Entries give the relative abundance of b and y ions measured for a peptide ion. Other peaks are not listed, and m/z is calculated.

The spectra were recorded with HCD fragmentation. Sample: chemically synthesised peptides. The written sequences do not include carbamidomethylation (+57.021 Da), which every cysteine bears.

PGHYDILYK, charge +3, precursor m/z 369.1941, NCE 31
146.574 90 b3²⁺
147.113 675 y1
155.081 8 b2
155.592 1 y2²⁺
212.134 48 y3²⁺
228.106 60 b4²⁺
268.676 7 y4²⁺
285.619 999 b5²⁺
292.140 636 b3
310.176 739 y2
342.161 115 b6²⁺
398.703 22 b7²⁺
407.721 15 y6²⁺
423.260 409 y3
455.204 108 b4
476.250 27 y7²⁺
480.235 18 b8²⁺
504.761 129 y8²⁺
536.344 177 y4
570.231 569 b5
651.371 189 y5
683.315 307 b6
796.399 111 b7
814.435 70 y6

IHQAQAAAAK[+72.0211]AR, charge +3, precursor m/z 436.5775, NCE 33
175.119 321 y1
251.150 312 b2
379.209 261 b3
450.246 295 b4
517.309 730 y4
588.346 999 y5
659.383 306 y6

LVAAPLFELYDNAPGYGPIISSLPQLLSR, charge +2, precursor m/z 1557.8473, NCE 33
175.119 560 y1
213.160 130 b2
262.151 212 y2
284.197 198 b3
355.234 158 b4
375.235 187 y3
452.287 193 b5
713.430 999 y6
826.515 208 y7
913.547 299 y8
1000.579 496 y9
1113.663 204 y10
1323.799 272 y12
1380.821 455 y13
1697.958 959 y16

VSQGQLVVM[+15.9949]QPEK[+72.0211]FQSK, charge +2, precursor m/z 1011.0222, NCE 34
147.113 97 y1
187.108 86 b2
234.145 231 y2
315.166 67 b3
362.203 158 y3
372.188 126 b4
500.246 144 b5
509.272 354 y4
613.330 206 b6
709.388 311 y5
712.399 201 b7
935.483 999 y7
1063.542 116 y8
1210.577 270 y9
1309.646 384 y10
1408.714 172 y11

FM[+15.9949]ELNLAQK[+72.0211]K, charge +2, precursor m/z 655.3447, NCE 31
147.113 452 y1
295.111 874 b2
330.208 37 y5²⁺
347.229 733 y2
424.154 678 b3
475.287 286 y3
537.238 170 b4
546.325 804 y4
581.810 79 y9²⁺
582.292 160 b9²⁺
651.281 80 b5
659.409 411 y5
764.365 96 b6
773.452 769 y6
835.402 62 b7
886.536 364 y7
963.460 32 b8
1015.578 999 y8
1162.614 84 y9

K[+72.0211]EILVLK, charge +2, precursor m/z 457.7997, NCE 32
147.113 999 y1
260.197 736 y2
278.671 10 b4²⁺
330.166 410 b2
359.265 286 y3
443.250 353 b3
472.349 132 y4
556.334 239 b4
585.433 557 y5
655.403 87 b5
714.476 387 y6
768.487 30 b6